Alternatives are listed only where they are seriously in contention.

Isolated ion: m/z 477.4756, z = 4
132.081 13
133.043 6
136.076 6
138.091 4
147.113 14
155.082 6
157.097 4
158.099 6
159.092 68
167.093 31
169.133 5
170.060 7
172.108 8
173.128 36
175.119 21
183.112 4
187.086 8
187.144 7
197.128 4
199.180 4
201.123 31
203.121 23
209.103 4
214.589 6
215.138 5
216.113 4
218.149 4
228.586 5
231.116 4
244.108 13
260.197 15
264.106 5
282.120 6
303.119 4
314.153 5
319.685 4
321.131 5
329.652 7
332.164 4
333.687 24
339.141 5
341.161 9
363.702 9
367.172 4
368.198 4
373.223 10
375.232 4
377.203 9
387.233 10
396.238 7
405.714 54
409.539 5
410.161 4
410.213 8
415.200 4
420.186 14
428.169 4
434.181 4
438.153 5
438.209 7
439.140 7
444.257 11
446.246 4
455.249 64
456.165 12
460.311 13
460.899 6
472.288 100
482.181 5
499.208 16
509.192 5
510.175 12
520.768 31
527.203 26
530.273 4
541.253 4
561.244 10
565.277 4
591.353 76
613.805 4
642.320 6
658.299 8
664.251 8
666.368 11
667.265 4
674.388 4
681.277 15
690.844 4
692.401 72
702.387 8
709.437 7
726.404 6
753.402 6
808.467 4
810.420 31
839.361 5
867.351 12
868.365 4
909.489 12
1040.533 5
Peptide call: C[+57.0215]GTHAPGWMVGSH[+57.0215]PSLR
Probability: 0.90
Theoretical neutral mass: 1905.8727 Da
Matched intensity: 60%
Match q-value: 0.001
Neutral mass: 1905.873 Da
Residues whose order the peaks leave open: C1-H4, S15-L16
Annotated peaks: {"a1": 133.043, "PG internal": 155.082, "VG internal": 157.097, "immonium W": 159.092, "SL-CO internal": 173.128, "y1": 175.119, "SL-H2O internal": 183.112, "SL internal": 201.123, "MV-CO internal": 203.121, "HA internal": 209.103, "GW-CO internal": 216.113, "b4(2+)": 228.586, "MV internal": 231.116, "GW internal": 244.108, "b5(2+)": 264.106, "SH[+57.0215] internal": 282.120, "GSH[+57.0215]-H2O internal": 321.131, "y5(2+)": 333.687, "GSH[+57.0215] internal": 339.141, "PGW internal": 341.161, "GTHA internal": 367.172, "y6-H2O(2+)": 368.198, "y3": 375.232, "y6(2+)": 377.203, "y7(2+)": 405.714, "y10(3+)": 409.539, "a4": 428.169, "b8(2+)": 434.181, "b4-H2O": 438.153, "VGSH[+57.0215] internal": 438.209, "y8-H2O(2+)": 446.246, "y8(2+)": 455.249, "b4": 456.165, "y12(3+)": 460.899, "y4": 472.288, "a5": 499.208, "b5-H2O": 509.192, "y9(2+)": 520.768, "b5": 527.203, "y10(2+)": 613.805, "y11(2+)": 642.320, "y5": 666.368, "b7": 681.277, "y12(2+)": 690.844, "y6": 753.402, "y7": 810.420, "a8": 839.361, "b8": 867.351, "y8": 909.489, "y9": 1040.533}

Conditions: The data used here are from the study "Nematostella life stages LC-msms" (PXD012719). Species of origin: Nematostella vectensis. Cleavage enzyme: trypsin. Instrument used: Q Exactive. Fragmentation used: HCD.